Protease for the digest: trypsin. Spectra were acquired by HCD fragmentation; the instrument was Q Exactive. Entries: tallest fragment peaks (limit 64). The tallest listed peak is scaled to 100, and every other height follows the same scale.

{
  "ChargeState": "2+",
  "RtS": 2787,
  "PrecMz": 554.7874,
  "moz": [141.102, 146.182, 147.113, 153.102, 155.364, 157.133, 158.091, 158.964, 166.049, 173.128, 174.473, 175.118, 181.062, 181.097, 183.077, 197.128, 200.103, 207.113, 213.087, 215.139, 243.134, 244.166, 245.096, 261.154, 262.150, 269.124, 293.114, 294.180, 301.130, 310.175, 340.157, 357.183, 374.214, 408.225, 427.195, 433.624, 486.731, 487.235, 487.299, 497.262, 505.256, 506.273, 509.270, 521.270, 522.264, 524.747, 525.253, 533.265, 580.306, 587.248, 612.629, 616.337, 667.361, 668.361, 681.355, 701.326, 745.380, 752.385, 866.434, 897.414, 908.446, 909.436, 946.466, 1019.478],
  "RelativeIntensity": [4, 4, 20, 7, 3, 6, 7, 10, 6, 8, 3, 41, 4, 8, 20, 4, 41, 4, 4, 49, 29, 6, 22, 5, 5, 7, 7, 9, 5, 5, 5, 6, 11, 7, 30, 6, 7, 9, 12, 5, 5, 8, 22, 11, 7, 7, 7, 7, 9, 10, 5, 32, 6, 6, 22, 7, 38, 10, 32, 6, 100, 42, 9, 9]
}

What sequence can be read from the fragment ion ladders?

A neutral mass of 1107.560 Da follows from the precursor at m/z 554.7874 with charge 2+.

y-ion ladder, read starting at the C-terminus, from H2O plus a proton (19.018):
y1 147.113: +128.095 = K
y2 294.180: +147.067 = F
y3 408.225: +114.045 = N
y4 509.270: +101.045 = T
y5 580.306: +71.036 = A
y6 681.355: +101.049 = T
y7 752.385: +71.030 = A
y8 866.434: +114.049 = N
MH+ exceeds the last y ion by 242.13, corresponding to perhaps E + L/I, or K + N (order unknown)

What the steps support is [242.13]NATATNFK; they leave the rest open.

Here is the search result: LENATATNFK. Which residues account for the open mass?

242.13 = LE (calculated 242.127)
Calculated mass 1107.556 Da; observed 1107.560 Da.

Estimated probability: 99%
Fragment ions: y_1 = 147.113 | y_2 = 294.180 | y_3 = 408.225 | y_4 = 509.270 | y_5 = 580.306 | y_6 = 681.355 | y_7 = 752.385 | y_8 = 866.434 | b_2 = 243.134 | a_2 = 215.139
Apparently also in the isolation window: AQYEEIAQR [z=2] - y_1 = 175.118 | b_2 = 200.103 | y_3 = 374.214 | y_4 = 487.299 | y_5 = 616.337 | y_6 = 745.380 | y_7 = 908.446